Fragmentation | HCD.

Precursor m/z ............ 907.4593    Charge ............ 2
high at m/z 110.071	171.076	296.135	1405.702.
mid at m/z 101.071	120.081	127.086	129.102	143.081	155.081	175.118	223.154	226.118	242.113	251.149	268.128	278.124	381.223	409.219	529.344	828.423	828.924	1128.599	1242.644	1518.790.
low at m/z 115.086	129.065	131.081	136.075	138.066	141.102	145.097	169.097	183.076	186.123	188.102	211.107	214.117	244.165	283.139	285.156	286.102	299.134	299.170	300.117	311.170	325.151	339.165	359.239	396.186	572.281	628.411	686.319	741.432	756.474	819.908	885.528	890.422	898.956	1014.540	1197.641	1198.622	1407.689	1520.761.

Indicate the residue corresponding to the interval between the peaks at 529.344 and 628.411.
The distance between the peaks is 99.067, which fits the residue mass of valine (V), 99.068.

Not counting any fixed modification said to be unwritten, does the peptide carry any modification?
No modifications to list.

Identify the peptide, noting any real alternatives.
SAHLYNNEEQVGLAIR (99%)

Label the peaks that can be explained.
{"b_3": 296.135, "imm(H)": 110.071, "y_12": 1405.702, "b_4": 409.219, "y_11": 1242.644, "b_3-H2O": 278.124, "internal-HL": 251.149, "y_13": 1518.790, "y_1": 175.118, "y_14++ iso1": 828.924, "y_5": 529.344, "y_10": 1128.599, "y_14++": 828.423, "a_4": 381.223, "imm(Q)": 101.071, "internal-HL-CO": 223.154, "b_5": 572.281, "y_7": 756.474, "prec-NH3++": 898.956, "y_14-NH3++": 819.908, "b_6": 686.319, "internal-QVG": 285.156, "y_3": 359.239, "imm(Y)": 136.075, "y_6": 628.411, "a_2": 131.081}

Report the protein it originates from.
Aldo-keto reductase family 1 member C1 (AKR1C1, Q04828), residues 51 to 66 (shared; other genes: 1).

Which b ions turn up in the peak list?
b3, b4, b5 and b6.

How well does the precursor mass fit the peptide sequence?
The m/z calculates to 907.4632, so the error is -4.3 ppm.